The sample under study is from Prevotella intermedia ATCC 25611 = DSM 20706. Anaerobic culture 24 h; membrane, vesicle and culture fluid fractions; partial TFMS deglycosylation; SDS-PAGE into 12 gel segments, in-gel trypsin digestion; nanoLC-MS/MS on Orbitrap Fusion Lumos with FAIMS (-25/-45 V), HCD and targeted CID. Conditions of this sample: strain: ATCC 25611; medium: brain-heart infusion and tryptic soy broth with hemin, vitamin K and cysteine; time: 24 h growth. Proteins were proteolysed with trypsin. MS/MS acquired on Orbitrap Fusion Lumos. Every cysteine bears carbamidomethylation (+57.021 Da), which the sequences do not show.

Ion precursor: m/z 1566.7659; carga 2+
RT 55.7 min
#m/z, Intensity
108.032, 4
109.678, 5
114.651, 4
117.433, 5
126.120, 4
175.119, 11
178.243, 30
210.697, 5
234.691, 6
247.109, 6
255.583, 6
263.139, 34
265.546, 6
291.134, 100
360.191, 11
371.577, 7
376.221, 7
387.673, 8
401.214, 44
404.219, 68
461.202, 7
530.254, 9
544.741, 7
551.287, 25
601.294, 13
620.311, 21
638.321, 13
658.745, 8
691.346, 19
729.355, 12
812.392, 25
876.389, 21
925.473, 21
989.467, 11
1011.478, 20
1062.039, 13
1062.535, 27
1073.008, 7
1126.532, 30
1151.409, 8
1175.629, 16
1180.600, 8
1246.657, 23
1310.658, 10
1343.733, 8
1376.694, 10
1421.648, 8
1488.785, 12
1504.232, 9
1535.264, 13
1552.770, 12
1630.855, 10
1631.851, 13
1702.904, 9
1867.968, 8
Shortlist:
1. [Delta:H(2)C(2)]-TYIFSASNTPSATAAALEALHIM[Oxidation]QAEPER: 90%
PTMs: an acetaldehyde adduct on the N-terminus and oxidation on M23; Error: -2.0 ppm; Cleavages seen: 15 of 28; Order not shown by the fragments: T1-Y2, A6-T9, P10-A16, L17-E18, A19-L20, P27-E28
Explained peaks:
b2: 291.134
b3: 404.219
y3: 401.214
a2: 263.139
y9: 1126.532
y9-CH4SO: 1062.535
y7-CH4SO: 812.392
b4: 551.287
y11-CH4SO: 1246.657
y7: 876.389
y8-CH4SO: 925.473
b5-H2O: 620.311
b9: 1011.478
b6-H2O: 691.346
y15-CH4SO+i: 1631.851
b5: 638.321
y5: 601.294
y6: 729.355
y13-CH4SO: 1488.785
y13: 1552.770
y1: 175.119
y8: 989.467
y15-CH4SO: 1630.855
y11: 1310.658
y4: 530.254
b14-NH3: 1421.648
a3: 376.221